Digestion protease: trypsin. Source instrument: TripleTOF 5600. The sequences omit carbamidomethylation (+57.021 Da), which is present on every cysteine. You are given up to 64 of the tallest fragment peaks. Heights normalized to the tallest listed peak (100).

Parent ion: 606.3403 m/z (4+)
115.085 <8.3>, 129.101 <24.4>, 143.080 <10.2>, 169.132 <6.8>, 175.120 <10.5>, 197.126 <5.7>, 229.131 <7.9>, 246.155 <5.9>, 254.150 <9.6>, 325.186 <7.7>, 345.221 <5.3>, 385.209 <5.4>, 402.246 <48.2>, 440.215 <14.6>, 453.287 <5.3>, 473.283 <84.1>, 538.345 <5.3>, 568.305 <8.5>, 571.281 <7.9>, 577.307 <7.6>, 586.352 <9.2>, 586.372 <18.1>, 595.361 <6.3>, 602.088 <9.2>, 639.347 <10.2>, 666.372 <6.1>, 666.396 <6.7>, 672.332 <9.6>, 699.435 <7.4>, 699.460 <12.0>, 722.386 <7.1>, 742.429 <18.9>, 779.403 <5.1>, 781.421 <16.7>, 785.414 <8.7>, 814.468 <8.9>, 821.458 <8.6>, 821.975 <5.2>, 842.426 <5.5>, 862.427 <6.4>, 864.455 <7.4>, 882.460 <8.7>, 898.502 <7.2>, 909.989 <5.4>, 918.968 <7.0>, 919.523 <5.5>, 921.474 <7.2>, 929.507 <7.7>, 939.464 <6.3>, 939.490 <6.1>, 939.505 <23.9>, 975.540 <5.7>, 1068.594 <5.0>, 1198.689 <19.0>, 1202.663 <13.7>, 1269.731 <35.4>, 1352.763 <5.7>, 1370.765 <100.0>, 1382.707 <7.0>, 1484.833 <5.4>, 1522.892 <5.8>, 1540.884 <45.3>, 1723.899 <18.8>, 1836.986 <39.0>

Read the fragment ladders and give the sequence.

The precursor sits at m/z 606.3403 with charge 4+, so the neutral mass is 2421.332 Da.

y ladder from the C-terminus, baseline water + proton = 19.018:
y1 175.120: +156.102 = R
y2 246.155: +71.035 = A
y3 345.221: +99.066 = V
y4 402.246: +57.025 = G
y5 473.283: +71.037 = A
y6 586.372: +113.089 = L/I
y7 699.460: +113.088 = L/I
y8 814.468: +115.008 = D
y9 929.507: +115.039 = D
y11 1198.689: +269.182 = a mass that would fit L/I + R
y12 1269.731: +71.042 = A
y13 1370.765: +101.034 = T
y15 1540.884: +170.119 = a mass that would fit A + V, or G + L/I
MH+ exceeds the last y ion by 881.46, corresponding to a gap, not read here

b series from the N-terminal end, starting value H+ (1.007):
b2 143.080: +142.073 = a gap consistent with A + A
b 538.345: +395.265 = a gap, not read here
b 595.361: +57.016 = G
b 666.396: +71.035 = A
b 781.421: +115.025 = D
b 882.460: +101.039 = T
b 939.490: +57.030 = G
b 1723.899: +784.409 = a gap, not read here
b 1836.986: +113.087 = L/I

From b 939.490, y 1370.765 and the neutral mass: 113.09 = L/I

The steps fix {142.073}{395.265}GADTGLTA{269.182}DDLLAGVAR, where a mass stands for residues that they leave open. Any L could be I.

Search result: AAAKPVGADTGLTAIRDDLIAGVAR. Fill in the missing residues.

142.073 = AA (calculated 142.074)
395.265 = AKPV (calculated 395.253)
269.182 = IR (calculated 269.185)
Calculated mass 2421.334 Da; observed 2421.332 Da.

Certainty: high
Interpreted peaks:
175.120  y1
246.155  y2
345.221  y3
402.246  y4
473.283  y5
586.372  y6
699.460  y7
814.468  y8
929.507  y9
1198.689  y11
1269.731  y12
1370.765  y13
742.429  y14^2+
1540.884  y15
821.458  y16^2+
143.080  b2
538.345  b6
595.361  b7
666.396  b8
781.421  b9
882.460  b10
939.490  b11
577.307  b13^2+
1723.899  b18
1836.986  b19
975.540  b20^2+
229.131  y2-NH3
1068.594  y10-NH3
1352.763  y13-H2O
1522.892  y15-H2O
325.186  b4-NH3
864.455  b10-H2O
921.474  b11-H2O
568.305  b13-H2O^2+
909.989  b19-H2O^2+
115.085  a2
602.088  precursor-NH3^4+
169.132  internal PV-CO
197.126  internal PV
254.150  internal PVG
440.215  internal PVGAD